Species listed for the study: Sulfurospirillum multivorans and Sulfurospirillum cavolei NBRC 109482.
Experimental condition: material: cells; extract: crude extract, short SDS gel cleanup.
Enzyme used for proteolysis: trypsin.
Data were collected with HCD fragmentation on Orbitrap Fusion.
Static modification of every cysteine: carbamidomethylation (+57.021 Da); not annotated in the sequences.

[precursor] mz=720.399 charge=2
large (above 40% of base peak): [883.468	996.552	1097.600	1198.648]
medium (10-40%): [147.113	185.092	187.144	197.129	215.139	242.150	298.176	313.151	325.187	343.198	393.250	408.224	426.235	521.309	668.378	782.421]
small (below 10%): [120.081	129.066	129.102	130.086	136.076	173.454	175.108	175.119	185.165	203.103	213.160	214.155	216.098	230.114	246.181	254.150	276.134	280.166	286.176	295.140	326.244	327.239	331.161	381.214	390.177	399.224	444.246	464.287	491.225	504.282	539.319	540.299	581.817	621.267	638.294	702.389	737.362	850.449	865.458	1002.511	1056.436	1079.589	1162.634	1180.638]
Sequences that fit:
1. GAITTITNFGAFVK: 0.99
Chemical formula: C67H106N16O19
Matched intensity: 81%
Neutral mass: 1438.783 Da
Identified fragments: 120.081: immonium F, 129.066: b2, 129.102: y1-H2O, 130.086: y1-NH3, 147.113: y1, 175.108: internal TT-CO, 185.092: internal TT-H2O, 187.144: internal IT-CO, 197.129: internal IT-H2O, 203.103: internal TT, 214.155: a3, 215.139: internal IT, 216.098: internal TN, 242.150: b3, 246.181: y2, 276.134: internal FGA, 286.176: internal AIT, 325.187: b4-H2O, 343.198: b4, 390.177: internal NFGA, 393.250: y3, 426.235: b5-H2O, 444.246: b5, 464.287: y4, 504.282: y5-NH3, 521.309: y5, 539.319: b6-H2O, 540.299: y10-H2O++, 668.378: y6, 782.421: y7, 865.458: y8-H2O, 883.468: y8, 996.552: y9, 1079.589: y10-H2O, 1097.600: y10, 1180.638: y11-H2O, 1198.648: y11